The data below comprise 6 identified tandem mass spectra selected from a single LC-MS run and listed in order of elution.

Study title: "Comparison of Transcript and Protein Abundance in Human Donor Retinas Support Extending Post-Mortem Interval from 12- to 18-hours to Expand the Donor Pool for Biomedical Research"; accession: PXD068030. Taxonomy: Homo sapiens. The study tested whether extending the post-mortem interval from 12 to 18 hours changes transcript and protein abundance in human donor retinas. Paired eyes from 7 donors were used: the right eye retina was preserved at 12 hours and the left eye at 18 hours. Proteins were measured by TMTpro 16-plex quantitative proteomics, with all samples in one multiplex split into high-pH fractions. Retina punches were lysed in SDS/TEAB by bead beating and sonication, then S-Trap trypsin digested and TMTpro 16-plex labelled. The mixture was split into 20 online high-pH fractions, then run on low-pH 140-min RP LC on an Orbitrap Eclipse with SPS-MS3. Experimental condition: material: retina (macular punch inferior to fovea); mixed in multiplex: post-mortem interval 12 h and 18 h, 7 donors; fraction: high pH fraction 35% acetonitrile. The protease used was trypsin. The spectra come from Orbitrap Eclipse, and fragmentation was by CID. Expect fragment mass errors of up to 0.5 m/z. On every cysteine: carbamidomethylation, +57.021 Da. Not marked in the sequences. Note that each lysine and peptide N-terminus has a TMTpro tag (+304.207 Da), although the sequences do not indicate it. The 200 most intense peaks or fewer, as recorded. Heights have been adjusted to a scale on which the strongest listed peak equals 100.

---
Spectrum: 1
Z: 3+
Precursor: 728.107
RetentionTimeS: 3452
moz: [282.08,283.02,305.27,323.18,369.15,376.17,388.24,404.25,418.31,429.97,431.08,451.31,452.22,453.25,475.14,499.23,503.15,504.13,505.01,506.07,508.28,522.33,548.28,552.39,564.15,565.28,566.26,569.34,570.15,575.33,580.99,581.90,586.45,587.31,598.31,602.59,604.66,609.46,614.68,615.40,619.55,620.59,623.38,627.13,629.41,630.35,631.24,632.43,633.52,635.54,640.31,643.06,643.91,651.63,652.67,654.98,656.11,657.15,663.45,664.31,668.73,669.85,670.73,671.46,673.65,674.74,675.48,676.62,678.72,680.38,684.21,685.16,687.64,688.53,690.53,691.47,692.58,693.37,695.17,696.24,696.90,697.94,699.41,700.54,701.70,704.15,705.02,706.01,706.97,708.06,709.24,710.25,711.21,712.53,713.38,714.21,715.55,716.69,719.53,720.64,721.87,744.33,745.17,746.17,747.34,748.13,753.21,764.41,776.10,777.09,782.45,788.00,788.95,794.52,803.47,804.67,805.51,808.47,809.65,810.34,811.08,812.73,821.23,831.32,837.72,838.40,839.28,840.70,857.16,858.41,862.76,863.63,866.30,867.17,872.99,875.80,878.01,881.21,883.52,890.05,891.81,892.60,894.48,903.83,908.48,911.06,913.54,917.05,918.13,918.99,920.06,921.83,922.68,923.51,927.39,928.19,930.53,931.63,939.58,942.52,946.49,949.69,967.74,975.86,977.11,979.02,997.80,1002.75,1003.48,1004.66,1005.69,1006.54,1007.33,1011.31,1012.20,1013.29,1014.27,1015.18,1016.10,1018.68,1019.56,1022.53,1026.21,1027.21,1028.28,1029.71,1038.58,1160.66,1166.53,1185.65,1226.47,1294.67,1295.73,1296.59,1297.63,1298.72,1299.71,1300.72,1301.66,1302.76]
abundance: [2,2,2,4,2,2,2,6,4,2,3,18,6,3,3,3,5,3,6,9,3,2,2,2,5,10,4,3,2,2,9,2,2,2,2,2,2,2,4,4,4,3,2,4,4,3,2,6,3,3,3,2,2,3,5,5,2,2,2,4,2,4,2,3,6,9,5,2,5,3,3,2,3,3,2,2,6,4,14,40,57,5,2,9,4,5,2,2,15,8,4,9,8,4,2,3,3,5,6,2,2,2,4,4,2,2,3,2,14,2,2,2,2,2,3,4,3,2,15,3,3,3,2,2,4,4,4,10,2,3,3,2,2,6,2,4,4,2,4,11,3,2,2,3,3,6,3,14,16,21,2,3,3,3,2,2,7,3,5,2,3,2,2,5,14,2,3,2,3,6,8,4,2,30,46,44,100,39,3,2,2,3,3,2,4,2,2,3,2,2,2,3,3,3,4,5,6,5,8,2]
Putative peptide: VVEGSFVYKGGK (90%)
Monoisotopic mass: 2181.2979 Da
Backbone bonds with an ion: 7 of 11
Protein's organism: Homo sapiens
Assignments:
| m/z | ion |
|---|---|
| 404.25 | b1 |
| 451.31 | y1 |
| 452.22 | y1 13C |
| 508.28 | y2 |
| 565.28 | y3 |
| 566.26 | y3 13C |
| 580.99 | y5++ |
| 632.43 | b3 |
| 633.52 | b3 13C |
| 776.10 | y9++ |
| 809.65 | b9++ |
| 840.70 | y10++ |
| 890.05 | y11++ |
| 1022.53 | b7 |
| 1160.66 | y5 |

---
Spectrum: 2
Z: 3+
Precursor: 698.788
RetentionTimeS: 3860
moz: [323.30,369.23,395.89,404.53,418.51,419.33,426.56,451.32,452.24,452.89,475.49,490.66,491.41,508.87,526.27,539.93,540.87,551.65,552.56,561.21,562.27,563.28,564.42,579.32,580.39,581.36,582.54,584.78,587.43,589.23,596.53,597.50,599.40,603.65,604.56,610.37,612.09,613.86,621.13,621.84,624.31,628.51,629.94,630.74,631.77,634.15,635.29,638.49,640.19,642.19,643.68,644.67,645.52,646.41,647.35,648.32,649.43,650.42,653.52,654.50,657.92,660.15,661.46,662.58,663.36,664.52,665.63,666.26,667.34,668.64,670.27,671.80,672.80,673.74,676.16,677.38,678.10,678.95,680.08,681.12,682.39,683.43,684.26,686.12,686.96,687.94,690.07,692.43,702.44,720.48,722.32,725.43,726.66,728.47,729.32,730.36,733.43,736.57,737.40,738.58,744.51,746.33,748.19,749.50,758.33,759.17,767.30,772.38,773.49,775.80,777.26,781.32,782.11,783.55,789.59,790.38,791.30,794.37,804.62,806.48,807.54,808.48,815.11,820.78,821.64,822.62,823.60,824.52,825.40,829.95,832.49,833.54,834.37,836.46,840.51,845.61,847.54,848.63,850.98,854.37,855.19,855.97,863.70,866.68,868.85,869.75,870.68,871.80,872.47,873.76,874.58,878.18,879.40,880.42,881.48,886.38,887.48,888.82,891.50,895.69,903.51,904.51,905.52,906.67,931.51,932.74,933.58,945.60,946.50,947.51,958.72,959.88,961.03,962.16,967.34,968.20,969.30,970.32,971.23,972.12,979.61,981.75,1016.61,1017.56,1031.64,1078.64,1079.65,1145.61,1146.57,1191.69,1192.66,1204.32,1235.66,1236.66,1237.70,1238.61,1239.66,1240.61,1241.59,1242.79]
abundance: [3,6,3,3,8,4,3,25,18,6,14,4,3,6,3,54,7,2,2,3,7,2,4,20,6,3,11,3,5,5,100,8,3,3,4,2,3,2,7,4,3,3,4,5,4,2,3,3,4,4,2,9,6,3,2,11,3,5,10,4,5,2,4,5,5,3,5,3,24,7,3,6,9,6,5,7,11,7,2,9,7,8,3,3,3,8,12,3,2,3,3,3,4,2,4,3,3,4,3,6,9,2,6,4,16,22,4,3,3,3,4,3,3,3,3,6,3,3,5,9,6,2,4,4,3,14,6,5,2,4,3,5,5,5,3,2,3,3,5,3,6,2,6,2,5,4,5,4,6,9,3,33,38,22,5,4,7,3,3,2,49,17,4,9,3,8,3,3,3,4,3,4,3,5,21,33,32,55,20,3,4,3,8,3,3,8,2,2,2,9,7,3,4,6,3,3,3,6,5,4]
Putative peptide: KVIELPNIQK (99%)
Monoisotopic mass: 2093.3394 Da
Backbone bonds with an ion: 7 of 9
Protein's organism: Homo sapiens
Assignments:
| m/z | ion |
|---|---|
| 451.32 | y1 |
| 475.49 | b3++ |
| 539.93 | b4++ |
| 579.32 | y2 |
| 580.39 | y2 13C |
| 596.53 | b5++ |
| 692.43 | y3 |
| 758.33 | b8++ |
| 806.48 | y4 |
| 807.54 | y4 13C |
| 822.62 | b9++ |
| 903.51 | y5 |
| 904.51 | y5 13C |
| 932.74 | b3-NH3 |
| 933.58 | b3-NH3 13C |
| 1016.61 | y6 |
| 1017.56 | y6 13C |
| 1078.64 | b4 |
| 1079.65 | b4 13C |
| 1145.61 | y7 |
| 1191.69 | b5 |
| 1192.66 | b5 13C |

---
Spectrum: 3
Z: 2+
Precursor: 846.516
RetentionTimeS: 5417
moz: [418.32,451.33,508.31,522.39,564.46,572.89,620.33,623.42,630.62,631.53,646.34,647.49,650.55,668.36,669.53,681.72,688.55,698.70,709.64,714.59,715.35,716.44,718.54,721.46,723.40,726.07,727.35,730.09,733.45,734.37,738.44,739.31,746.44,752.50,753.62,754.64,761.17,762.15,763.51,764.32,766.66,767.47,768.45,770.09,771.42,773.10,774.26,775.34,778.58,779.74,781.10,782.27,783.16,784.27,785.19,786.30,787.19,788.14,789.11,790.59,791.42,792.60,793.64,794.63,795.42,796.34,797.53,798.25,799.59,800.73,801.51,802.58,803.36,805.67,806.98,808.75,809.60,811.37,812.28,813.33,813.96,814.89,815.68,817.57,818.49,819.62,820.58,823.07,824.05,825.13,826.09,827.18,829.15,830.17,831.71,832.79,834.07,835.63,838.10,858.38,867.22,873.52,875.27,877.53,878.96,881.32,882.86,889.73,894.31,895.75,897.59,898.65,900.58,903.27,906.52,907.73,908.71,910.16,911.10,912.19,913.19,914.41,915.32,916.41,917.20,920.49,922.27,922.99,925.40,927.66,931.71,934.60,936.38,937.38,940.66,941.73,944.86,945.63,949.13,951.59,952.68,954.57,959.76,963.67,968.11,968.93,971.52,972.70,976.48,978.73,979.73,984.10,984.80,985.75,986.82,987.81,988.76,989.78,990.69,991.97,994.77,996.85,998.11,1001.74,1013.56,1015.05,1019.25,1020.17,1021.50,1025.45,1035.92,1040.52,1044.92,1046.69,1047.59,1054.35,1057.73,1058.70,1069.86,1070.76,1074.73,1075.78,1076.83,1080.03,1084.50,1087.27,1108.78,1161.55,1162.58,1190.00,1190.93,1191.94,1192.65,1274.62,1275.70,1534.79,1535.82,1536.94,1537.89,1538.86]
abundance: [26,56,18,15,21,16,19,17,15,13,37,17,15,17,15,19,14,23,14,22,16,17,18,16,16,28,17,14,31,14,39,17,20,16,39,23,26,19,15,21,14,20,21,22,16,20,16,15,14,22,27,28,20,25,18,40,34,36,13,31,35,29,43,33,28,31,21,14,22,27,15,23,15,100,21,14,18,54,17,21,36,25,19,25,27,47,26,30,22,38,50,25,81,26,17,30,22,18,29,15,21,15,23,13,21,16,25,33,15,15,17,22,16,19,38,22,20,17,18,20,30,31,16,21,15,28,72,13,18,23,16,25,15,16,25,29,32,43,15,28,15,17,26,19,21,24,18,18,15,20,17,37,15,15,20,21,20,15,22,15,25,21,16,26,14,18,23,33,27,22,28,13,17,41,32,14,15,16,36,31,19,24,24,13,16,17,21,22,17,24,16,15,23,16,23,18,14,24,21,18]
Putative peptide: IIDFIYTAK (90%)
Monoisotopic mass: 1691.0155 Da
Backbone bonds with an ion: 8 of 8
Assignments:
| m/z | ion |
|---|---|
| 418.32 | b1 |
| 451.33 | y1 |
| 522.39 | y2 |
| 623.42 | y3 |
| 646.34 | b3 |
| 647.49 | b3 13C |
| 786.30 | y4 |
| 793.64 | b4 |
| 906.52 | b5 |
| 1046.69 | y6 |
| 1047.59 | y6 13C |
| 1161.55 | y7 |
| 1162.58 | y7 13C |
| 1274.62 | y8 |

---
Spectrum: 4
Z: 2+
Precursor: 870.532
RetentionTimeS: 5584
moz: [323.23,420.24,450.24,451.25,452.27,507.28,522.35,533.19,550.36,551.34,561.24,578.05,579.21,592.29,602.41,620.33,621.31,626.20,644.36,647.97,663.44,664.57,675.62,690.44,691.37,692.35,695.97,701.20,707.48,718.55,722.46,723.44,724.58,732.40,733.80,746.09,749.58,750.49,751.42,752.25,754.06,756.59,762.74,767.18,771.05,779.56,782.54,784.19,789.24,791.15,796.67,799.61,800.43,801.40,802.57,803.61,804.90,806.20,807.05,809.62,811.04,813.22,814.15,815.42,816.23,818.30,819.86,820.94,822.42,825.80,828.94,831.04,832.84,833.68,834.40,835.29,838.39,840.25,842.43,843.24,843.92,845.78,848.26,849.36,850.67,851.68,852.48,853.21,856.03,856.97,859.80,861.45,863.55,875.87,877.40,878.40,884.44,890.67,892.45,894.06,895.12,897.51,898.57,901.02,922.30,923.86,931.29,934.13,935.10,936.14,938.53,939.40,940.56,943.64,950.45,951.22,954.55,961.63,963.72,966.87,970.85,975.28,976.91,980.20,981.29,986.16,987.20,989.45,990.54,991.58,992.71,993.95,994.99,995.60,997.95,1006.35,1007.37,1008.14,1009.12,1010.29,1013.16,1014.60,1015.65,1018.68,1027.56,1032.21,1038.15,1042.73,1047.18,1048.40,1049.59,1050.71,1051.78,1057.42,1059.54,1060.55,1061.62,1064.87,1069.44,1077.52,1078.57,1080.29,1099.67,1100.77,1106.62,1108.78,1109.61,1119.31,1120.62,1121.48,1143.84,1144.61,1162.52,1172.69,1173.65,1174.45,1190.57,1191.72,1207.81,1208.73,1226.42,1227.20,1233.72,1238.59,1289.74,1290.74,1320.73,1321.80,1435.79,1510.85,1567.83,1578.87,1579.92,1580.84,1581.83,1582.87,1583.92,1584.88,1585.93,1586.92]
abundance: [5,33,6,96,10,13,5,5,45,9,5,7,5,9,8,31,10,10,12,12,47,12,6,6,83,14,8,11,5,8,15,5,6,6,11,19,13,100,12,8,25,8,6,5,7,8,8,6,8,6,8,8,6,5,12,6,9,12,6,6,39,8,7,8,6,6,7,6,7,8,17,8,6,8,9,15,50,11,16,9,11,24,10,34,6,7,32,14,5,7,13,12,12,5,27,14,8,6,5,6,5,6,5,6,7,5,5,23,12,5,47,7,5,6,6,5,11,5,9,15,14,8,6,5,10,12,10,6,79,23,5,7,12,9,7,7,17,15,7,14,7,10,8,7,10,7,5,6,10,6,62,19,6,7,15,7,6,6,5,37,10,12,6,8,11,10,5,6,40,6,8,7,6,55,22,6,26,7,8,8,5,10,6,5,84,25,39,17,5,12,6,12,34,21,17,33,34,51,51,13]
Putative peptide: DSLAWLSLVK (99%)
Monoisotopic mass: 1739.0479 Da
Backbone bonds with an ion: 9 of 9
Protein's organism: Homo sapiens
Assignments:
| m/z | ion |
|---|---|
| 420.24 | b1 |
| 451.25 | y1 |
| 452.27 | y1 13C |
| 507.28 | b2 |
| 550.36 | y2 |
| 551.34 | y2 13C |
| 592.29 | a3 |
| 602.41 | b3-H2O |
| 620.33 | b3 |
| 621.31 | b3 13C |
| 663.44 | y3 |
| 664.57 | y3 13C |
| 691.37 | b4 |
| 692.35 | b4 13C |
| 750.49 | y4 |
| 751.42 | y4 13C |
| 861.45 | precursor-H2O++ |
| 863.55 | y5 |
| 877.40 | b5 |
| 878.40 | b5 13C |
| 990.54 | b6 |
| 991.58 | b6 13C |
| 1049.59 | y6 |
| 1050.71 | y6 13C |
| 1059.54 | b7-H2O |
| 1060.55 | b7-H2O 13C |
| 1077.52 | b7 |
| 1078.57 | b7 13C |
| 1120.62 | y7 |
| 1121.48 | y7 13C |
| 1190.57 | b8 |
| 1191.72 | b8 13C |
| 1233.72 | y8 |
| 1289.74 | b9 |
| 1290.74 | b9 13C |
| 1320.73 | y9 |
| 1321.80 | y9 13C |

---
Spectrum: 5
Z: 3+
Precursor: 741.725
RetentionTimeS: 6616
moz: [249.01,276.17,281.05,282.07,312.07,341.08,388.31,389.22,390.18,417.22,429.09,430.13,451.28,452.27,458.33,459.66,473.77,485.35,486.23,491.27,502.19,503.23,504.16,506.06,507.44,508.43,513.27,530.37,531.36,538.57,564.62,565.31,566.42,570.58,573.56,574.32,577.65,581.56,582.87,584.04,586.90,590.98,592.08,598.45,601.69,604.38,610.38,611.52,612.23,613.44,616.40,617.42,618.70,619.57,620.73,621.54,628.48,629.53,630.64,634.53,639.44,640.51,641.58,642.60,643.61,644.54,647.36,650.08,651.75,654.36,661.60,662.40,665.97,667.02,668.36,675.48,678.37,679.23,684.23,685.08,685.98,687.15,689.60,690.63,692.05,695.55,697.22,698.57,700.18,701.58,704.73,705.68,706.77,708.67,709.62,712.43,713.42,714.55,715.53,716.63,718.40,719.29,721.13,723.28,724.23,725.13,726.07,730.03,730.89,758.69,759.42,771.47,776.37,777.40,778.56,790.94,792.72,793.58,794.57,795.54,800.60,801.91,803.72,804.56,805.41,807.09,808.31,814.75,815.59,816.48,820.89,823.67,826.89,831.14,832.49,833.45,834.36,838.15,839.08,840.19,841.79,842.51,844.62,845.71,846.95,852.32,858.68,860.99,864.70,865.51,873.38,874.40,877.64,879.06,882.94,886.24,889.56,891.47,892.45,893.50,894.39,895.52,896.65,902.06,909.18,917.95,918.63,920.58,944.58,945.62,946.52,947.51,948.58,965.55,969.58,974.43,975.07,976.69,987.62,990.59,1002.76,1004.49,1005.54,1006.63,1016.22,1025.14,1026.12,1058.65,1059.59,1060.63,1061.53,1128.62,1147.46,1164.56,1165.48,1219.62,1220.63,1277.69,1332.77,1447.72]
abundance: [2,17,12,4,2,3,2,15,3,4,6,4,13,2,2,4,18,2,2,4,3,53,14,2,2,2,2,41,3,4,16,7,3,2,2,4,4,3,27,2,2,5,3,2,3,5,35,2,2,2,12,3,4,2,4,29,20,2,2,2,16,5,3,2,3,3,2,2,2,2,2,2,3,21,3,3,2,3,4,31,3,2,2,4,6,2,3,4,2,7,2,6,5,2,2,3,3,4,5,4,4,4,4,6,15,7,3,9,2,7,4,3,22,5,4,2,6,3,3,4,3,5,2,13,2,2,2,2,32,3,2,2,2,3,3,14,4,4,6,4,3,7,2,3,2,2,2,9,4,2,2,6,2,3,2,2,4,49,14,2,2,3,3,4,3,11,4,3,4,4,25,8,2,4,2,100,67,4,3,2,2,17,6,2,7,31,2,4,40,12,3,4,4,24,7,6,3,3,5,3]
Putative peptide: WLNDLLCLDCLNITR (99%)
Monoisotopic mass: 2222.1512 Da
Backbone bonds with an ion: 14 of 14
Protein's organism: Homo sapiens
Assignments:
| m/z | ion |
|---|---|
| 276.17 | y2 |
| 389.22 | y3 |
| 390.18 | y3 13C |
| 473.77 | b5++ |
| 491.27 | b1 |
| 503.23 | y4 |
| 504.16 | y4 13C |
| 530.37 | b6++ |
| 582.87 | y9++ |
| 604.38 | b2 |
| 610.38 | b7++ |
| 616.40 | y5 |
| 617.42 | y5 13C |
| 639.44 | y10++ |
| 667.02 | b8++ |
| 718.40 | b3 |
| 724.23 | b9++ |
| 776.37 | y6 |
| 777.40 | y6 13C |
| 804.56 | b10++ |
| 833.45 | b4 |
| 834.36 | b4 13C |
| 860.99 | b11++ |
| 891.47 | y7 |
| 892.45 | y7 13C |
| 917.95 | b12++ |
| 946.52 | b5 |
| 947.51 | b5 13C |
| 974.43 | b13++ |
| 1004.49 | y8 |
| 1005.54 | y8 13C |
| 1025.14 | b14++ |
| 1059.59 | b6 |
| 1060.63 | b6 13C |
| 1164.56 | y9 |
| 1165.48 | y9 13C |
| 1219.62 | b7 |
| 1220.63 | b7 13C |
| 1277.69 | y10 |
| 1332.77 | b8 |
| 1447.72 | b9 |

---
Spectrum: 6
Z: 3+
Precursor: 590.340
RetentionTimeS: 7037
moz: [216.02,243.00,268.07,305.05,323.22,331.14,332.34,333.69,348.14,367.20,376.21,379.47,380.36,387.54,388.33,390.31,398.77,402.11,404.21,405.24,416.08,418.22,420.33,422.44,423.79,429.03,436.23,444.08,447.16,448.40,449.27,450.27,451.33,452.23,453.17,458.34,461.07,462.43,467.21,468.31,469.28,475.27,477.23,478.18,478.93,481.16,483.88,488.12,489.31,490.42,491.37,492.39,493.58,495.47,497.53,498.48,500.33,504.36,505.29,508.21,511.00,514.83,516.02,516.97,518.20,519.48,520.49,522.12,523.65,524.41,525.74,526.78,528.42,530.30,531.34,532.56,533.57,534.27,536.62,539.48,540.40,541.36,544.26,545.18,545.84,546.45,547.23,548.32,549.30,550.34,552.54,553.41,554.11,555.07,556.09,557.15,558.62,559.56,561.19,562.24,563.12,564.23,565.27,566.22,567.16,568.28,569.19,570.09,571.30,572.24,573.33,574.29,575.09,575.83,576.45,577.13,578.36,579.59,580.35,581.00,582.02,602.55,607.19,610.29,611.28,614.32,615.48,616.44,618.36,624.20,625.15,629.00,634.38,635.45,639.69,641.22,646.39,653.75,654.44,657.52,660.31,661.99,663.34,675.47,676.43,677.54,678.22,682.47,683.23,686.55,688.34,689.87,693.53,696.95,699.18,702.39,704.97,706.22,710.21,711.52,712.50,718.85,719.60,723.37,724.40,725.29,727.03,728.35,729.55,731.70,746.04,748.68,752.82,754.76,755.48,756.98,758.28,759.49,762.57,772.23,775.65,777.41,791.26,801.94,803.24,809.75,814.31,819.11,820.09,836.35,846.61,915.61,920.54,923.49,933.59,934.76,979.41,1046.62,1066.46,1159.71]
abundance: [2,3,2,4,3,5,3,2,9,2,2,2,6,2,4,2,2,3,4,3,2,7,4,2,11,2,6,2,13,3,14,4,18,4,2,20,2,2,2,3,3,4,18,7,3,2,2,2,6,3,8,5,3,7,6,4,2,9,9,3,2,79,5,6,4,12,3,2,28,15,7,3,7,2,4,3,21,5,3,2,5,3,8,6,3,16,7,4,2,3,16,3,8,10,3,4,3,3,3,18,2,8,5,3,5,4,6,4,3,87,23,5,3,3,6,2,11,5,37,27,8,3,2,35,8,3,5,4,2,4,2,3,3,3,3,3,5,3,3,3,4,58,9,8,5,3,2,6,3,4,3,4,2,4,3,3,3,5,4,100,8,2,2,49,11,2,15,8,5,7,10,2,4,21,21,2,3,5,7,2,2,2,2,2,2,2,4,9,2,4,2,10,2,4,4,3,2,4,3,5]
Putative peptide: IDLLSSLIYVSQN (99%)
Monoisotopic mass: 1767.9943 Da
Backbone bonds with an ion: 11 of 12
Protein's organism: Homo sapiens
Assignments:
| m/z | ion |
|---|---|
| 348.14 | y3 |
| 447.16 | y4 |
| 458.34 | b6-H2O++ |
| 514.83 | b7-H2O++ |
| 523.65 | b7++ |
| 533.57 | b2 |
| 580.35 | b8++ |
| 610.29 | y5 |
| 611.28 | y5 13C |
| 646.39 | b3 |
| 661.99 | b9++ |
| 711.52 | b10++ |
| 723.37 | y6 |
| 724.40 | y6 13C |
| 746.04 | b11-H2O++ |
| 754.76 | b11++ |
| 759.49 | b4 |
| 819.11 | b12++ |
| 846.61 | b5 |
| 915.61 | b6-H2O |
| 923.49 | y8 |
| 933.59 | b6 |
| 934.76 | b6 13C |
| 1046.62 | b7 |
| 1159.71 | b8 |